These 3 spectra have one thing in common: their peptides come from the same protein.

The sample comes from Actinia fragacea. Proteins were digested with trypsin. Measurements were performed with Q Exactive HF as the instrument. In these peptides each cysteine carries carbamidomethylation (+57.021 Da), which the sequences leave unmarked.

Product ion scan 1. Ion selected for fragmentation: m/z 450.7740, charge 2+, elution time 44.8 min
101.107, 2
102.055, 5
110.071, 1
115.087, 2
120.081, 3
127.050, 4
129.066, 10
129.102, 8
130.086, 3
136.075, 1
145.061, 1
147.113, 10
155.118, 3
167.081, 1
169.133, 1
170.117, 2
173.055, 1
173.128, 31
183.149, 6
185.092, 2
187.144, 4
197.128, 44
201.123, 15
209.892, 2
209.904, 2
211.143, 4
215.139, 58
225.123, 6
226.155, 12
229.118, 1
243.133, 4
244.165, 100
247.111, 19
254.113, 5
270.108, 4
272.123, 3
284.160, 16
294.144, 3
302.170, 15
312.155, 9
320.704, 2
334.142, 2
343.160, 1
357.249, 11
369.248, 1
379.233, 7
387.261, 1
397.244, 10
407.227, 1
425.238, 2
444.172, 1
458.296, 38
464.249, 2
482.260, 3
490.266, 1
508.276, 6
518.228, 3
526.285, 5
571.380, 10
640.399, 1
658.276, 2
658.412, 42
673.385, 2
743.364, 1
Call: EISITLPK [99%]
Peak assignments:
Imm-K: 101.107
a1: 102.055
y1-H2O: 129.102
y1-NH3: 130.086
y1: 147.113
int(IS-CO): 173.128
int(LP-CO): 183.149
int(IS): 201.123
int(LP): 211.143
a2: 215.139
b2-H2O: 225.123
y2-H2O: 226.155
b2: 243.133
y2: 244.165
a3: 302.170
b3-H2O: 312.155
y6-H2O++: 320.704
y3: 357.249
b4-H2O: 425.238
y4: 458.296
b5-H2O: 526.285
y5: 571.380
y6-H2O: 640.399
y6: 658.412

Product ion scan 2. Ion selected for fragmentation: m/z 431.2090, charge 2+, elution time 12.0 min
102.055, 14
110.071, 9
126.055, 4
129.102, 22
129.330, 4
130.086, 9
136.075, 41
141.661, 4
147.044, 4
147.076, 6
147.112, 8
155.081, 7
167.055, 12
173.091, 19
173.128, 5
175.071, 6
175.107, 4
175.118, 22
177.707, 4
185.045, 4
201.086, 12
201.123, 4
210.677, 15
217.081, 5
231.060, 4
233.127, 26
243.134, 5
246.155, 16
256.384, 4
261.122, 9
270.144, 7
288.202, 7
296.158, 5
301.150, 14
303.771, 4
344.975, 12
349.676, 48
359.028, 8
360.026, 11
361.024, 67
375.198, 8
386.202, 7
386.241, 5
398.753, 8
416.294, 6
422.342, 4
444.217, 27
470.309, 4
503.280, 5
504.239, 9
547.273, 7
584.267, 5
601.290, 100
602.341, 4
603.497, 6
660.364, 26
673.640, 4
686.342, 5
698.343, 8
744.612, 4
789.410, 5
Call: YPPEEAR [99%]
Peak assignments:
Imm-E: 102.055
Imm-Y: 136.075
int(EA-CO): 173.091
y1: 175.118
int(EA): 201.086
a2: 233.127
y2: 246.155
b2: 261.122
y5++: 301.150
y6++: 349.676
y3: 375.198
y4: 504.239
y5-NH3: 584.267
y5: 601.290
y6: 698.343

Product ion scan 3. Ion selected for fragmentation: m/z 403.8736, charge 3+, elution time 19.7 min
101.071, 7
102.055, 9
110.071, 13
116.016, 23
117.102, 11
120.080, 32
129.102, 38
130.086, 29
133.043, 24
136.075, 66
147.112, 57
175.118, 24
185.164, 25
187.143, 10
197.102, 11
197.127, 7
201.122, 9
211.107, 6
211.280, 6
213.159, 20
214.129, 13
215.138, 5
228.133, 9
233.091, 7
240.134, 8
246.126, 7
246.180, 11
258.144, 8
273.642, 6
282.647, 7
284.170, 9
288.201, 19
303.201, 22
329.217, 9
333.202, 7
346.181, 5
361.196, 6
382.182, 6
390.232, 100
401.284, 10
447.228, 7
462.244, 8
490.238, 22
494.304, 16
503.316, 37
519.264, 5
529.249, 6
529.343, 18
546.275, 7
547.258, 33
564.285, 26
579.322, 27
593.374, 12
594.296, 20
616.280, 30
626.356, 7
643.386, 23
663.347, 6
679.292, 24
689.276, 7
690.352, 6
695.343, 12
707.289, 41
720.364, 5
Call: GRFEGCISGVK [99%]
Peak assignments:
Imm-E: 102.055
Imm-F: 120.080
y1-H2O: 129.102
y1-NH3: 130.086
Imm-C(cam): 133.043
y1: 147.112
b2-NH3: 197.102
int(IS): 201.122
b2: 214.129
int(ISG-H2O): 240.134
y2: 246.180
int(ISG): 258.144
y3: 303.201
a3: 333.202
b3: 361.196
y4: 390.232
a4: 462.244
b4: 490.238
y5: 503.316
a5: 519.264
b5-H2O: 529.249
b5: 547.258
y6: 663.347
a6: 679.292
b6-H2O: 689.276
b6: 707.289
y7: 720.364

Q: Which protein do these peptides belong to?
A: EGF and laminin G domain-containing protein-like (LOC116295432, A0A6P8HRT5, Actinia tenebrosa).

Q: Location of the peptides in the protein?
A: YPPEEAR (488-494), EISITLPK (717-724), GRFEGCISGVK (994-1004).

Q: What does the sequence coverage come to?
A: Sequence coverage: 26/1158 residues, 2%.